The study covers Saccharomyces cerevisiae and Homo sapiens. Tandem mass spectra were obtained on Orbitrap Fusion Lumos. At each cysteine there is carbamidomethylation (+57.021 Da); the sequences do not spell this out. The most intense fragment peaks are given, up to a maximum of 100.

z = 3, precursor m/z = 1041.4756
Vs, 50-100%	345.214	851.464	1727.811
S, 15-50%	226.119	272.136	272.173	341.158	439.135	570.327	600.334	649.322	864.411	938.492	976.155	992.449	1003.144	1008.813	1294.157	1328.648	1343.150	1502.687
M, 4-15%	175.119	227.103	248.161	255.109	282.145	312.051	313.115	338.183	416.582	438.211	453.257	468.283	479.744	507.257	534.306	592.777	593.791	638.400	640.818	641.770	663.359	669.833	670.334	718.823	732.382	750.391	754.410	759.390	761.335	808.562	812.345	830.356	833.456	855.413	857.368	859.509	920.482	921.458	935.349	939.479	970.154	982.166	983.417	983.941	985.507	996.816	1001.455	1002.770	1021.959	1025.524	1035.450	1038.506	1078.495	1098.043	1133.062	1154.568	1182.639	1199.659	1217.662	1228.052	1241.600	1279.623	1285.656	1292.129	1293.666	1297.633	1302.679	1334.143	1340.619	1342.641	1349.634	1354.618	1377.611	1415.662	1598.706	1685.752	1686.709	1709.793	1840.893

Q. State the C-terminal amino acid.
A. Lysine, written K.

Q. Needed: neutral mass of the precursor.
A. Applying (m/z − 1.00728) × 3 yields 3121.405 Da.

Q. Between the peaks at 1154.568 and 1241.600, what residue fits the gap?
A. The match is serine (S): gap 87.032, residue mass 87.032.

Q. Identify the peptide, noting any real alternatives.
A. DRS(+79.97)PPKS(+79.97)PEKLPQSSSSESSPPSPQPTK 99%

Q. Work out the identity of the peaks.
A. 226.12 = internal PQ; 227.10 = internal PE; 248.16 = y2; 255.11 = b2-NH3; 272.14 = b2; 282.15 = internal SPP; 341.16 = b3-H3PO4; 345.21 = y3; 438.21 = b4-H3PO4; 439.14 = b3; 468.28 = internal PEKL; 507.26 = internal PPSPQ; 570.33 = y5; 592.78 = b10-H3PO4^2; 641.77 = b10^2; 649.32 = b11-H3PO4^2; 663.36 = b6-H3PO4; 754.41 = y7; 761.34 = b6; 830.36 = b7-H3PO4; 833.46 = y8-H2O; 851.46 = y8; 855.41 = y17-H2O^2; 864.41 = y17^2; 920.48 = y9-H2O; 921.46 = y9-NH3; 938.49 = y9; 1003.14 = y27^3; 1008.81 = precursor-H3PO4^3; 1025.52 = y10; 1098.04 = y21^2; 1154.57 = y11; 1228.05 = b23-H3PO4^2; 1241.60 = y12; 1293.67 = y25-H3PO4^2; 1294.16 = y25-H3PO4^2+i; 1297.63 = b11-H3PO4; 1328.65 = y13; 1334.14 = y25-NH3^2; 1340.62 = b25-H3PO4^2; 1342.64 = y25^2; 1343.15 = y25^2+i; 1377.61 = b11-H2O; 1415.66 = y14; 1502.69 = y15; 1709.79 = y17-H2O; 1727.81 = y17; 1840.89 = y18